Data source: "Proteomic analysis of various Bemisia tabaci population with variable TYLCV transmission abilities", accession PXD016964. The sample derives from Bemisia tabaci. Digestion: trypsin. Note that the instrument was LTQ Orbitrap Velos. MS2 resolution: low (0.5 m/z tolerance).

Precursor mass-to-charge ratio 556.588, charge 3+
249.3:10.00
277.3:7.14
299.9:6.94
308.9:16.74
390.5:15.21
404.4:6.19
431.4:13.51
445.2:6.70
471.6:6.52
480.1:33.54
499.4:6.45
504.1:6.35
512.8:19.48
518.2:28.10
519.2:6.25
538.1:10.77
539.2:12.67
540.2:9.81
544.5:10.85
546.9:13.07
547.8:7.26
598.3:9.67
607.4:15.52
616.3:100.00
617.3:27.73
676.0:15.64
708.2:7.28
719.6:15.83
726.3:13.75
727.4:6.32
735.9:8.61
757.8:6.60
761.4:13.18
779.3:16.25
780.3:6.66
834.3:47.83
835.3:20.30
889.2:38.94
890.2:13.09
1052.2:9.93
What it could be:
  DDSHGTIYYPDKEK [0.99]
Monoisotopic mass: 1666.7475 Da; Explained intensity: 55%; Backbone bonds with an ion: 7 of 13; Source protein: Micrococcal nuclease (BEMITA_LOCUS5712, A0A9P0A7Z3); Position in protein: 85-98; Protein's organism: Bemisia tabaci; Observed mass: 1666.742 Da
Peak assignments:
* 616.3 = y5+
* 779.3 = y6+ +Y
* 471.6 = y7++ +Y
* 607.4 = y10++ +GTI
* 676.0 = y11++ +H
* 719.6 = y12++ +S
* 480.1 = y12+++
* 726.3 = b7+
* 889.2 = b8+ +Y
* 445.2 = b8++
* 1052.2 = b9+ +Y
* 761.4 = b13++
* 708.2 = b7-H2O+
* 598.3 = y5-H2O+ or y10-H2O++
* 617.3 = y5+ M+1
* 727.4 = b7+ M+1
* 780.3 = y6+ M+1
* 890.2 = b8+ M+1